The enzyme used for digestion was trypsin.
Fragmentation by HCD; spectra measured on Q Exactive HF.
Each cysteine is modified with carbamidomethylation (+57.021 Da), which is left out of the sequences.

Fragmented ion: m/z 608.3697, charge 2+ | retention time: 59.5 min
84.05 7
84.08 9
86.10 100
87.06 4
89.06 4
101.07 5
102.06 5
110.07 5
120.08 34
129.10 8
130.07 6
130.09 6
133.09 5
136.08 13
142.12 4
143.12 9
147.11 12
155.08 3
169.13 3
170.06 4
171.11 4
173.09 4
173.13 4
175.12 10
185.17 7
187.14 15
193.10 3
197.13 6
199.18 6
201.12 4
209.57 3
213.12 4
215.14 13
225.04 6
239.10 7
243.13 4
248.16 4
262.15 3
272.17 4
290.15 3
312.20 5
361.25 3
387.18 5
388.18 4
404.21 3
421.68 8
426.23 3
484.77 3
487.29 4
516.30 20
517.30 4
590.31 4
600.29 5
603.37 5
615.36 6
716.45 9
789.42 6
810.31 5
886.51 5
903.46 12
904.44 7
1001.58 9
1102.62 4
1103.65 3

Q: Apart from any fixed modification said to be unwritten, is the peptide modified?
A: None.

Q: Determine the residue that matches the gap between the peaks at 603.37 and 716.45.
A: The step is 113.08; leucine or isoleucine (L/I) has residue mass 113.08 and matches it.

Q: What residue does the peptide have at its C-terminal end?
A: K, lysine.

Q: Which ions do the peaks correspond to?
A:
imm. E-H2O	84.05
imm. K-NH3	84.08
imm. L/I	86.10
imm. E	102.06
y1-H2O+	129.10
y1-NH3+	130.09
y1+	147.11
a2+	187.14
b2-H2O+	197.13
b2+	215.14
y2+	248.16
y3+	361.25
b4+	387.18
y5+	603.37
y6+	716.45
y9+	1001.58
y10+	1102.62

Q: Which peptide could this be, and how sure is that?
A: LTDGILEIITK, probability 0.99

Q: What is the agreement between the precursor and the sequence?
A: Taking 608.3634 as the calculated m/z, the error equals +10.4 ppm.

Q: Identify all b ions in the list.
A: b2 and b4.

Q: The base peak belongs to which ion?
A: m/z 86.10: imm. L/I, the immonium ion of leucine or isoleucine.